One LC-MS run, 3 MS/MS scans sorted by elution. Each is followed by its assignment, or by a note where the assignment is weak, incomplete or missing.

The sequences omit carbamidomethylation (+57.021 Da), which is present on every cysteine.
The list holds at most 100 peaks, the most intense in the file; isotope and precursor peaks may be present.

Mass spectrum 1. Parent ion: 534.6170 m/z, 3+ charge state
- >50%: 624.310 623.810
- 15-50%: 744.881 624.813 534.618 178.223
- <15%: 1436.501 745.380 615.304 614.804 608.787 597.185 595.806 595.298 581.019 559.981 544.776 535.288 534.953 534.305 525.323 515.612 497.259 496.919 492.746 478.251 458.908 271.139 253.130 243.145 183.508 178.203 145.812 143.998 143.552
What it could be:
#1 LK(gg)GTSPSSSSRPQR - 90%
Precursor mass error: +0.6 ppm
Taxon: Homo sapiens
Explained peaks:
544.776  y10++
595.298  y11++ +T
623.810  y12++ +G
744.881  y13++ +K(gg)
496.919  y13+++
492.746  y9-NH3++
614.804  y12-H2O++
534.618  p+++
534.953  p+++ isotope
535.288  p+++ 2nd isotope
615.304  y12-H2O++ isotope
624.310  y12++ isotope
624.813  y12++ 2nd isotope
745.380  y13++ isotope

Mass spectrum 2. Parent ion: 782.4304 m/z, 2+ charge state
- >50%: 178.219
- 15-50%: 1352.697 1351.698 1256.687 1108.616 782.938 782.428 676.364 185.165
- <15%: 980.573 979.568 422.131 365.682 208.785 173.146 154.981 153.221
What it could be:
#1 VINEEYKIWK(gg)K - 45%
#2 VINEEYK(gg)IWKK - 40%
#3 VINEEYKIWKK(gg) - 5%
Explained peaks, taking the likeliest candidate:
979.568  y6+
1108.616  y7+ +E
1351.698  y9+ +NE
676.364  y9++
185.165  a2+
782.428  p++
980.573  y6+ isotope
1352.697  y9+ isotope

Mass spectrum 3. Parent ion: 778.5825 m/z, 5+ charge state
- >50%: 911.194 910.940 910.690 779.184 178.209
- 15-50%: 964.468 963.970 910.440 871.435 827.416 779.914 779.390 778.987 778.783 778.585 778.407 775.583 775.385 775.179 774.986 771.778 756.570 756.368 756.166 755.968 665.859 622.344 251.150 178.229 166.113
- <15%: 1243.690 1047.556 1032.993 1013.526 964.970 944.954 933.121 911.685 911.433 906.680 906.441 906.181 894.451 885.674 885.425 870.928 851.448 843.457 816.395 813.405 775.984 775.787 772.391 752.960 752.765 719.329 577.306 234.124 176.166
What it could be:
#1 LHTFESHK(gg)DEIFQVHWSPHNETILASSGTDRR - 60%
#2 another sequence or form - 40%
Explained peaks:
166.113  y2++ +RR
827.416  y15++
870.928  y16++ +S
963.970  y17++ +W
813.405  y21+++
755.968  y31^5
251.150  b2+ +LH
774.986  p-H2O^5
775.179  p-NH3^5
756.166  y31^5 isotope
756.368  y31^5 2nd isotope
756.570  y31^5 3rd isotope
775.385  p-NH3^5 isotope
775.583  p-NH3^5 2nd isotope
775.787  p-NH3^5 3rd isotope
871.435  y16++ isotope
964.468  y17++ isotope
964.970  y17++ 2nd isotope

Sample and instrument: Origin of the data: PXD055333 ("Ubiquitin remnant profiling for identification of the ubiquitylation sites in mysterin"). Sample origin: Homo sapiens. Experimental condition: strain: HEK293T; material: cells; genotype: mysterin RING finger and ATPase mutant (H4014N/K2426A/K2775A) overexpression; extract: K-ε-GG ubiquitin remnant peptide enrichment. The peptides come from proteins digested with trypsin. The fragmentation method was HCD, and the measurements were made on Orbitrap Fusion Lumos.